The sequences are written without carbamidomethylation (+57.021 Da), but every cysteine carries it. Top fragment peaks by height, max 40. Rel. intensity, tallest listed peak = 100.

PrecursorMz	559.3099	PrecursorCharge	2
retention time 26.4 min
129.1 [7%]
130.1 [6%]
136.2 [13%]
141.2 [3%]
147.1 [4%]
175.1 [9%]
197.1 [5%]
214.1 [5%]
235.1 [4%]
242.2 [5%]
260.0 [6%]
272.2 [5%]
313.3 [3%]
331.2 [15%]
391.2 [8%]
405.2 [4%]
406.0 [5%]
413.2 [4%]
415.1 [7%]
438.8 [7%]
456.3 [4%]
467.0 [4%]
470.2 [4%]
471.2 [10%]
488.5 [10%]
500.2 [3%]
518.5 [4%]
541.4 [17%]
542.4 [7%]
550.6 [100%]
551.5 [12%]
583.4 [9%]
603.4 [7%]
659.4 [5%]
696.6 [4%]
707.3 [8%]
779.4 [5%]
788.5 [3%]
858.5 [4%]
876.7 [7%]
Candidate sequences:
1. QLYIGPDRR [0.99]
Monoisotopic mass: 1116.6040 Da
Precursor neutral mass: 1116.605 Da
Residues the ladder does not order: Q1-L2, P6-D7
Assignments:
129.1 [7%] [unknown]
130.1 [6%] [unknown]
136.2 [13%] [Imm-Y]
141.2 [3%] [unknown]
147.1 [4%] [unknown]
175.1 [9%] [y1]
197.1 [5%] [unknown]
214.1 [5%] [a2]
235.1 [4%] [unknown]
242.2 [5%] [b2]
260.0 [6%] [unknown]
272.2 [5%] [y4(2+)]
313.3 [3%] [y2-18]
331.2 [15%] [y2]
391.2 [8%] [unknown]
405.2 [4%] [b3]
406.0 [5%] [unknown]
413.2 [4%] [unknown]
415.1 [7%] [unknown]
438.8 [7%] [y7(2+)]
456.3 [4%] [unknown]
467.0 [4%] [unknown]
470.2 [4%] [unknown]
471.2 [10%] [unknown]
488.5 [10%] [unknown]
500.2 [3%] [b4-18]
518.5 [4%] [b4]
541.4 [17%] [unknown]
542.4 [7%] [unknown]
550.6 [100%] [prec-18(2+)]
551.5 [12%] [unknown]
583.4 [9%] [y5-17]
603.4 [7%] [unknown]
659.4 [5%] [unknown]
696.6 [4%] [unknown]
707.3 [8%] [unknown]
779.4 [5%] [unknown]
788.5 [3%] [unknown]
858.5 [4%] [y7-18]
876.7 [7%] [y7]

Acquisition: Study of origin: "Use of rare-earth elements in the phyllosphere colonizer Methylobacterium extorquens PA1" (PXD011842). The sample under study is from Methylorubrum extorquens PA1. Protease for the digest: trypsin. Spectra were recorded on Orbitrap Fusion using HCD fragmentation. Low-resolution MS/MS; allow 0.5 m/z on fragment masses.